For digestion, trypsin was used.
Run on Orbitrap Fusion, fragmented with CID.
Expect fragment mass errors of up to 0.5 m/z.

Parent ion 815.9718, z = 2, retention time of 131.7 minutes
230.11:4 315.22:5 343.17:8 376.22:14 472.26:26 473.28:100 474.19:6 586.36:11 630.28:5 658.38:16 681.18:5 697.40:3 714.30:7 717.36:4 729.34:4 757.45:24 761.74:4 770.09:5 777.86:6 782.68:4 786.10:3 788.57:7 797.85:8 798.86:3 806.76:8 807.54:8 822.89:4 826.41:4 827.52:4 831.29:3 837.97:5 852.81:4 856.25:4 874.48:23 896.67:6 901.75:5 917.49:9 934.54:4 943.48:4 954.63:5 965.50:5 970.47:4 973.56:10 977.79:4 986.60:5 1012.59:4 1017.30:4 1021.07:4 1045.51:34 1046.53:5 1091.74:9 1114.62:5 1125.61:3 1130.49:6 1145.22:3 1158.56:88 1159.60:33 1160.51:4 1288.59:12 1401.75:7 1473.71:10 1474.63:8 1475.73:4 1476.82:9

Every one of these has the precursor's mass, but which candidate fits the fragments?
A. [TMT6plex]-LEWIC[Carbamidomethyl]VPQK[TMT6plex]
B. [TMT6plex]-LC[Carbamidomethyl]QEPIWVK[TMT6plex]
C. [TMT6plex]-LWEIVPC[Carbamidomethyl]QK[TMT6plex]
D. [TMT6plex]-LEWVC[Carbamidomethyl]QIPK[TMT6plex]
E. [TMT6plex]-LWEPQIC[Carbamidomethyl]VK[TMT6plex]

The answer is D.

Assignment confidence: 0.99
Marked peaks: y2 at 473.28, b7 at 1158.56, b6 at 1045.51, y7 at 1159.60, b2 at 472.26, b4 at 757.45, y5 at 874.48, b3 at 658.38, y1 at 376.22, y8 at 1288.59, y3 at 586.36, y6 at 973.56, b5 at 917.49, b1 at 343.17, y2 M+1 at 474.19, a1 at 315.22, b6 M+1 at 1046.53, a3 at 630.28, y7 M+1 at 1160.51, y4-17 at 697.40